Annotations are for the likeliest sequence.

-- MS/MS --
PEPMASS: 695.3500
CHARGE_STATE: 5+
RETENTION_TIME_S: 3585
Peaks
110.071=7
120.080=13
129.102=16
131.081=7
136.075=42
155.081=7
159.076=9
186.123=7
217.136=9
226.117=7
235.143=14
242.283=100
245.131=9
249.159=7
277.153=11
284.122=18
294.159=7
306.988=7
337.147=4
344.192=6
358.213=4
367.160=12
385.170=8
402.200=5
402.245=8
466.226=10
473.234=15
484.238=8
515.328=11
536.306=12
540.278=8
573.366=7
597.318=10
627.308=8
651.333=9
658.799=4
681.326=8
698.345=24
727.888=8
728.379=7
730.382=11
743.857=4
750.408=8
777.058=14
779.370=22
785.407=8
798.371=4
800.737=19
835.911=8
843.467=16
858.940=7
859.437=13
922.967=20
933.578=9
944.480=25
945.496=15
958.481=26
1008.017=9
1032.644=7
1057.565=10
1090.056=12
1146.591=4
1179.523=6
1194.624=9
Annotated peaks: 536.306 = y4; 651.333 = y5; 750.408 = y6; 944.480 = y8; 1057.565 = y9; 1194.624 = y10; 727.888 = y12^2+; 785.407 = y13^2+; 858.940 = y14^2+; 922.967 = y16^2+; 958.481 = y17^2+; 1008.017 = y18^2+; 159.076 = b2; 344.192 = b4; 473.234 = b5; 698.345 = b7; 129.102 = y1-H2O; 131.081 = a2; 284.122 = int(PGE); 385.170 = int(PGET); 402.200 = int(SGKE); 484.238 = int(PGETV); 597.318 = int(PGETVI); 110.071 = imm(H); 120.080 = imm(F); 136.075 = imm(Y); 859.437 = y14^2+ M+1
Interpretation: ASGKEPQPGETVIYVAGAFDLFHIGHVDFLEK with an M+1 precursor, probability 80% or ASGKEPQ[Deamidated]PGETVIYVAGAFDLFHIGHVDFLEK, probability 10%
Deamidation and a 13C precursor both add about 1 Da.
Protein match: Ethanolamine-phosphate cytidylyltransferase (PCYT2, Q99447)
Location: 204-235
Species: Homo sapiens

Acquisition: Organism(s): Homo sapiens. Fragmentation | HCD.